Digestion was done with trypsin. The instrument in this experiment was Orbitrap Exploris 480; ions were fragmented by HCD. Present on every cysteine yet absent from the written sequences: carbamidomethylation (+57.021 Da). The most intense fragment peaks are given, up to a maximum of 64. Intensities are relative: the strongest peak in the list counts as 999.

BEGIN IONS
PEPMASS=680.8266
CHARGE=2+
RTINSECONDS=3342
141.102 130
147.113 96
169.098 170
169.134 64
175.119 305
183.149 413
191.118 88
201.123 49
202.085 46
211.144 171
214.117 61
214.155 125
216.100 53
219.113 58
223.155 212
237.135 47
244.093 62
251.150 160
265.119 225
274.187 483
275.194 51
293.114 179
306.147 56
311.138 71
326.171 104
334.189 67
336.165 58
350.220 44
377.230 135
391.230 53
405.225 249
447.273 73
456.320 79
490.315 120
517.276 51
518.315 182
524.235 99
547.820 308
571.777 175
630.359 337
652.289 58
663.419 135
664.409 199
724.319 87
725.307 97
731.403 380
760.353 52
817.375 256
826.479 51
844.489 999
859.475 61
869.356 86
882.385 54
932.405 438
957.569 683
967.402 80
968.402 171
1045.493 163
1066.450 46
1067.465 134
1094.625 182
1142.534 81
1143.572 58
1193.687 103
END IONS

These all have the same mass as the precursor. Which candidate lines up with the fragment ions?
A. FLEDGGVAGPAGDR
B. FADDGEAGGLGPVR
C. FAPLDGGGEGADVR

(C)
Series b and y, matched ions: 1 for A, 5 for B and 10 for C.

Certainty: 0.99
Marked peaks: 175.119 y1, 274.187 y2, 517.276 y5, 760.353 y8, 817.375 y9, 932.405 y10, 1045.493 y11, 1142.534 y12, 571.777 y12 2+, 219.113 b2, 191.118 a2, 244.093 int GGE, 326.171 int PLD